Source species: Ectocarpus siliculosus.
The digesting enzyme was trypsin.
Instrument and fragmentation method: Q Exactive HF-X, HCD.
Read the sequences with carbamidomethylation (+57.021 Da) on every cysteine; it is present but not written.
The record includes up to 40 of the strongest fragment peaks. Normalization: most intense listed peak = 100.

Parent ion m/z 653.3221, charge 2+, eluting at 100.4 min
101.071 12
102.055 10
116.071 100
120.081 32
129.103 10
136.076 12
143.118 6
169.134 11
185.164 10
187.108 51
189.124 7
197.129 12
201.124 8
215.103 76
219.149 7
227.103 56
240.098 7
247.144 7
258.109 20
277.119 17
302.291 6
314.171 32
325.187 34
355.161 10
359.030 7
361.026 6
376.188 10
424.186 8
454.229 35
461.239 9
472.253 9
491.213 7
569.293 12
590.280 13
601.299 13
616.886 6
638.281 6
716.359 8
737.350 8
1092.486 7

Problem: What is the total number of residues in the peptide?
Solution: The peptide has 11 residues.

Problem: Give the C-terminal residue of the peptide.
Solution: The residue is proline (P).

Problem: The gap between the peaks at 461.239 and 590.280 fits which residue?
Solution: Between the peaks lies a gap of 129.041, matching glutamate (E), for which the residue mass is 129.043.

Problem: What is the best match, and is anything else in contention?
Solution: DVVFEFPVQEP, 0.99

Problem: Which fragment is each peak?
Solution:
116.071  y1
569.293  y5
716.359  y6
215.103  b2
314.171  b3
461.239  b4
590.280  b5
737.350  b6
227.103  y2-H2O
355.161  y3-H2O
454.229  y4-H2O
187.108  a2
169.134  int. PV-CO
197.129  int. PV
219.149  int. VF-CO
240.098  int. QE-H2O
247.144  int. VF
258.109  int. QE
277.119  int. FE
325.187  int. PVQ
376.188  int. VFE
424.186  int. FEF
472.253  int. FPVQ
101.071  imm. Q
102.055  imm. E
120.081  imm. F

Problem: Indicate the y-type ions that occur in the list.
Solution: y1, y5 and y6.